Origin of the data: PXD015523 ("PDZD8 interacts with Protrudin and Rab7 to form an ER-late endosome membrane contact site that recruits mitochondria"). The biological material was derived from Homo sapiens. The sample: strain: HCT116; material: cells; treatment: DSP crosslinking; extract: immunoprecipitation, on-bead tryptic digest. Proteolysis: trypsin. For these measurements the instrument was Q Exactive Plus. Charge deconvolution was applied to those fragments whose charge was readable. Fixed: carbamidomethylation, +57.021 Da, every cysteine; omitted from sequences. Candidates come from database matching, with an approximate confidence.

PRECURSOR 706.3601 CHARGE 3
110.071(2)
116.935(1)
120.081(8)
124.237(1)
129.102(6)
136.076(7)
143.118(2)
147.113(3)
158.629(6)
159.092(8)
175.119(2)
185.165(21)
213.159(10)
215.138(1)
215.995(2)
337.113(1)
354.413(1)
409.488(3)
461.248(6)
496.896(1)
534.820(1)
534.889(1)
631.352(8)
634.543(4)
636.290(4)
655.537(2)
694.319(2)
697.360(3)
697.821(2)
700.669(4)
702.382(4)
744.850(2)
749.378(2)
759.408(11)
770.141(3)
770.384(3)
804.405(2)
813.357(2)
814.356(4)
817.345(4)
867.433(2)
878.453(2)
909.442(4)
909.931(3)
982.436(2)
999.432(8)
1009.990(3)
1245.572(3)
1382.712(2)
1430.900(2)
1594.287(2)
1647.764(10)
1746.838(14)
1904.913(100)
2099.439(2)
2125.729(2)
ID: VLSAVEDRMDELGAGIAQSR (confidence 99%)
Mods: none | Elemental formula: C87H149N27O32S | Calculated monoisotopic mass: 2116.0583 Da | Precursor error: +0.1 ppm | Intensity explained: 60% | Cleavages seen: 10 of 19 | Protein's organism: Homo sapiens | Neutral mass: 2116.058 Da
Peak assignments:
175.12: y1
461.25: y4
631.35: y6
702.38: y7
759.41: y8
1647.76: y15
1746.84: y16
909.44: y17^2+
1904.91: y18
213.16: b2
1245.57: b11
185.17: a2